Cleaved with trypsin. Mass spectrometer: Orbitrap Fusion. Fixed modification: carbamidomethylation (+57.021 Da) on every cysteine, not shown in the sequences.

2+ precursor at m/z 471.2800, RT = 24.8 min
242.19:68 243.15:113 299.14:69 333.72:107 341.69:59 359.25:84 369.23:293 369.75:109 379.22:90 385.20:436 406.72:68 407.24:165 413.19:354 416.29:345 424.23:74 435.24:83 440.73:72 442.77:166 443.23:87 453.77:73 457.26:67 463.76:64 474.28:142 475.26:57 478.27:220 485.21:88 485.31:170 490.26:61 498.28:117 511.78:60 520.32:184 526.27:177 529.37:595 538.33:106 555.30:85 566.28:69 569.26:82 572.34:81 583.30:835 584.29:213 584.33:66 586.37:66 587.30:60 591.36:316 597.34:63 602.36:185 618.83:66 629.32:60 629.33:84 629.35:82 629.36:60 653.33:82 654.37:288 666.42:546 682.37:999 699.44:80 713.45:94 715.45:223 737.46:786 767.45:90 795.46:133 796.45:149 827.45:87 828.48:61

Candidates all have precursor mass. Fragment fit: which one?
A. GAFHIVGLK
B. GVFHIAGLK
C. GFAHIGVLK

Result: C, GFAHIGVLK. b and y ions matched in the spectrum: 10 for A, 4 for B and 12 for C.

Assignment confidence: 99%
Annotation:
mz,ion
242.19,y2-H2O
333.72,y6^2
369.23,y7^2
385.20,a4
407.24,int HIGV
413.19,b4
416.29,y4
442.77,y8^2
526.27,b5
529.37,y5
555.30,a6
583.30,b6
654.37,a7
666.42,y6
682.37,b7
737.46,y7
767.45,a8
795.46,b8